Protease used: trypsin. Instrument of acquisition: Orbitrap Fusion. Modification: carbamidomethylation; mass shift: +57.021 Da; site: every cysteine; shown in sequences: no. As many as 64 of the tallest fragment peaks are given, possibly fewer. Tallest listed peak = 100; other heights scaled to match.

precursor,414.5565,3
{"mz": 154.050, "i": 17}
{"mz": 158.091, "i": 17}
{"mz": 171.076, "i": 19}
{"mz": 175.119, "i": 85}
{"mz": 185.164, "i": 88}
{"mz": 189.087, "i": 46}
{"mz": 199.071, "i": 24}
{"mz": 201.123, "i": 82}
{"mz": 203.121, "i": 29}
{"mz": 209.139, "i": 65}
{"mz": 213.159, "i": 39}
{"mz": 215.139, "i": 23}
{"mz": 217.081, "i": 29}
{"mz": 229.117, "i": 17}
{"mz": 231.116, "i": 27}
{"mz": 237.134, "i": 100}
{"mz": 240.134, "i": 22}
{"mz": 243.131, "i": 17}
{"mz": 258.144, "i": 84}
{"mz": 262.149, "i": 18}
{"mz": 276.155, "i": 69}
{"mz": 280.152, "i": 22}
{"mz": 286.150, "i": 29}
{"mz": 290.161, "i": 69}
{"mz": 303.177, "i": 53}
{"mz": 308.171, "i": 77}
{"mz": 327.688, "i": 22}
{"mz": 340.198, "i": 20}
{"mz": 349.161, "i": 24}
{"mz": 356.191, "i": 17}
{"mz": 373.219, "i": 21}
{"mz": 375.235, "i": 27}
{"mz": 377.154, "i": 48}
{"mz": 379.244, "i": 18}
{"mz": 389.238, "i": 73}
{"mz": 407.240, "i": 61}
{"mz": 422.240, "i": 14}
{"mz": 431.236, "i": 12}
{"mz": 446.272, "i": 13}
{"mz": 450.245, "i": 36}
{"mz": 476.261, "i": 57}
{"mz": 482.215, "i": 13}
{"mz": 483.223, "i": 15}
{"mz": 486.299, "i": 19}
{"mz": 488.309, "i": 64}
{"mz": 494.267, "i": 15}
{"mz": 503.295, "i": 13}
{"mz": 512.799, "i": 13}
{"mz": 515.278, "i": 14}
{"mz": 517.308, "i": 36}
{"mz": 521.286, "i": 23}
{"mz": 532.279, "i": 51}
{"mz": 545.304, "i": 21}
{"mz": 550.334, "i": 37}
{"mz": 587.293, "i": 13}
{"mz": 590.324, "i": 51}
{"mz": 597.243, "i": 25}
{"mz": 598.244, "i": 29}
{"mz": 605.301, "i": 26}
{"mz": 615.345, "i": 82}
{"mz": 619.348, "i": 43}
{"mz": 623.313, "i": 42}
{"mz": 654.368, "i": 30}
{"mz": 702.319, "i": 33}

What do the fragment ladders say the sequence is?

Precursor neutral mass is 1240.648 Da (m/z 414.5565, charge state 3+).

y series, reading in from the C-terminus, initial value water plus a proton (19.018):
y2 276.155: +257.137 = a gap consistent with E + K, or R + T
y3 389.238: +113.083 = L/I
y4 488.309: +99.071 = V
y5 619.348: +131.039 = M
The last y ion falls 622.31 short of MH+, which corresponds to a gap of unknown composition

b series, read from the N-terminus, starting from a proton (1.007):
b2 237.134: +236.127 = a gap consistent with H + V
b3 308.171: +71.037 = A
b4 407.240: +99.069 = V
b5 494.267: +87.027 = S
b6 623.313: +129.046 = E

Putting the steps together: {236.127}AVSEMVL{257.137}. This is not a full sequence. L is written for L/I.

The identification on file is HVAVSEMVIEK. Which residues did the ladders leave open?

236.127 = HV (calculated 236.127)
257.137 = EK (calculated 257.138)
Peptide mass: 1240.649 Da (calculated).

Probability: 0.99
Annotated peaks: y2 at 276.155, y3 at 389.238, y4 at 488.309, y5 at 619.348, b2 at 237.134, b3 at 308.171, b4 at 407.240, b5 at 494.267, b6 at 623.313, y2-H2O at 258.144, b3-H2O at 290.161, b5-H2O at 476.261, b6-H2O at 605.301, a2 at 209.139, a4 at 379.244